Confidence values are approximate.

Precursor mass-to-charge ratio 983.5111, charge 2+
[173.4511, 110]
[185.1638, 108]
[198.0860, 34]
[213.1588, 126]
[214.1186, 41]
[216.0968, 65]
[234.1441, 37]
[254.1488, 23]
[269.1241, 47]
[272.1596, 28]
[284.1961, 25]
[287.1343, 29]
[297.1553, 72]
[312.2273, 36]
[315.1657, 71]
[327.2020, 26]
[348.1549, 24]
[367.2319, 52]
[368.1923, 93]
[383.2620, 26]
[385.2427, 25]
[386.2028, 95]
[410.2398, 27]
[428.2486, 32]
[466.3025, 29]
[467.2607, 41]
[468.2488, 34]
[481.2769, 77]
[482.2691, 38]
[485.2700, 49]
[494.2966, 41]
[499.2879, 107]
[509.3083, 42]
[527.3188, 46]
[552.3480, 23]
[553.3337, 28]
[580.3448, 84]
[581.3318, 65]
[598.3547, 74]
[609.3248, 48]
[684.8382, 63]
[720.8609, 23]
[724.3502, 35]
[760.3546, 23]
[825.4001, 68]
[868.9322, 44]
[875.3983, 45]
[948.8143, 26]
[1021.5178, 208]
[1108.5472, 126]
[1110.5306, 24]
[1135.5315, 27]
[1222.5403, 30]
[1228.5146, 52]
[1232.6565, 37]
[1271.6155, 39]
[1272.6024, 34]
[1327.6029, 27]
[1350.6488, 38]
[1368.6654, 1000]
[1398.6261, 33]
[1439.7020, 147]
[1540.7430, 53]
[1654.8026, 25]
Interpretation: VIVNTAPYSPVTDDFLSK
P(correct): 99%
Competing matches: n/a
Modifications: none
Elemental formula: C90H140N20O29
Precursor error: -0.9 ppm
Intensity explained: 72%
Backbone bonds with an ion: 13 of 17
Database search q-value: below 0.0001
Protein: Ribokinase (rbsK, A0A3E2VJ40)
Protein positions: 161-178
Organism: Enterocloster citroniae
Observed mass: 1965.008 Da
Matched peaks: 1368.6654 -> y12, 1021.5178 -> y9, 1439.7020 -> y13, 213.1588 -> b2, 1108.5472 -> y10, 185.1638 -> a2, 386.2028 -> internal VNTA, 580.3448 -> b6-H2O, 598.3547 -> b6, 297.1553 -> internal VNT-H2O, 315.1657 -> internal VNT, 825.4001 -> y7, 216.0968 -> internal NT, 581.3318 -> b6-NH3, 684.8382 -> y12++, 1540.7430 -> y14, 609.3248 -> y5, 269.1241 -> internal NTA-H2O, 527.3188 -> b5, 868.9322 -> y16-NH3++, 509.3083 -> b5-H2O, 494.2966 -> y4, 214.1186 -> internal VN, 1271.6155 -> y11, 1350.6488 -> y12-H2O, 234.1441 -> y2, 312.2273 -> b3, 724.3502 -> y6, 198.0860 -> internal NT-H2O, 428.2486 -> internal IVNT, 287.1343 -> internal NTA, 327.2020 -> internal IVN, 1654.8026 -> y15, 348.1549 -> internal PYS

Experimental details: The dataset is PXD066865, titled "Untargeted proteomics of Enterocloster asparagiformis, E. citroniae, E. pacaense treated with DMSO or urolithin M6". Sample conditions: material: cell lysate; treatment: vehicle (DMSO); time: 4 h. Protease for the digest: trypsin. What were the spectra measured on? Orbitrap Fusion.